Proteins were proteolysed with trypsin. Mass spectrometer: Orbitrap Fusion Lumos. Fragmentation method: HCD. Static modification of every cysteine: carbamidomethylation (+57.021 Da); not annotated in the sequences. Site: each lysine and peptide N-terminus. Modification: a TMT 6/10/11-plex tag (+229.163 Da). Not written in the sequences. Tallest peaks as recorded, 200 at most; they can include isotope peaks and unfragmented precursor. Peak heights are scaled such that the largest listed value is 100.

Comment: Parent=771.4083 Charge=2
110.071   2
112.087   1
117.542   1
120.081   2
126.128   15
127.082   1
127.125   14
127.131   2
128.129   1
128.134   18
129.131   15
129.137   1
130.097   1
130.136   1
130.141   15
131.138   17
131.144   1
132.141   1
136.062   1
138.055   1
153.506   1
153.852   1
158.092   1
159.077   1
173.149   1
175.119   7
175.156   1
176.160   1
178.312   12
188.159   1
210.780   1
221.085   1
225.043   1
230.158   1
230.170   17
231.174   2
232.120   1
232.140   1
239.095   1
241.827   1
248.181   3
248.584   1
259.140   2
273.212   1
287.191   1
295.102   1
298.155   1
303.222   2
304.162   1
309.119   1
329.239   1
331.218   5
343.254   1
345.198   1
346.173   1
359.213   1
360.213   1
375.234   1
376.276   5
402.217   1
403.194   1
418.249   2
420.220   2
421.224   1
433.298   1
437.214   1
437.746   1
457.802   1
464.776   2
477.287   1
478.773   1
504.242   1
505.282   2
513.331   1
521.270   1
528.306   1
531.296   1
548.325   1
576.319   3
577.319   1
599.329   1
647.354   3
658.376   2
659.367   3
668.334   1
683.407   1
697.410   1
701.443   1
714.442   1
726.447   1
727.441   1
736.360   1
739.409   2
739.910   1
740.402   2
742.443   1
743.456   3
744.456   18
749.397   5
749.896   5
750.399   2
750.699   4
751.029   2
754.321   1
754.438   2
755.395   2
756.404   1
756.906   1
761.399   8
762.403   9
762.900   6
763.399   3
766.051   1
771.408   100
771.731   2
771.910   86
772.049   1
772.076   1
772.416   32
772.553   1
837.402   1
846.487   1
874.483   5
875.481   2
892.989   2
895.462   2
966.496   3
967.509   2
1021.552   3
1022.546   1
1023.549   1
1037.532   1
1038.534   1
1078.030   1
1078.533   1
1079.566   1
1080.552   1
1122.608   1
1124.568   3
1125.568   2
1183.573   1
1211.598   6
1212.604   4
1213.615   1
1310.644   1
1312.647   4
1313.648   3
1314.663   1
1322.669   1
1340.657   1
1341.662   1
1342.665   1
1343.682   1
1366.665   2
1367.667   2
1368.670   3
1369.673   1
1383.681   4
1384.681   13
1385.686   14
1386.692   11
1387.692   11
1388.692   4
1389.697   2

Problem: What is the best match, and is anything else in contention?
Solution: TSSAANLFTGSTR
Certainty: 99%

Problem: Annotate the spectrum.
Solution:
175.119	y1
420.220	y4
521.270	y5
668.334	y6
895.462	y8
966.496	y9
1037.532	y10
1124.568	y11
1211.598	y12
331.218	b1
418.249	b2
505.282	b3
576.319	b4
647.354	b5
761.399	b6
874.483	b7
1021.552	b8
1122.608	b9
158.092	y1-NH3
259.140	y2-NH3
346.173	y3-NH3
403.194	y4-NH3
504.242	y5-NH3
303.222	a1
477.287	a3
548.325	a4
846.487	a7
762.403	p-H2O^2
771.408	p^2
112.087	imm(R-NH3)
120.081	imm(F)
230.170	intact tag
126.128	reporter
127.125	reporter
127.131	reporter
128.129	reporter
128.134	reporter
129.131	reporter
129.137	reporter
130.136	reporter
130.141	reporter
131.138	reporter
131.144	reporter
132.141	reporter iso1
231.174	intact tag iso1
421.224	y4 iso1
577.319	b4 iso1
762.900	p-H2O^2 iso1
763.399	p-H2O^2 iso2
771.910	p^2 iso1
772.416	p^2 iso2
875.481	b7 iso1
1038.534	y10 iso1
1125.568	y11 iso1
1212.604	y12 iso1
1213.615	y12 iso2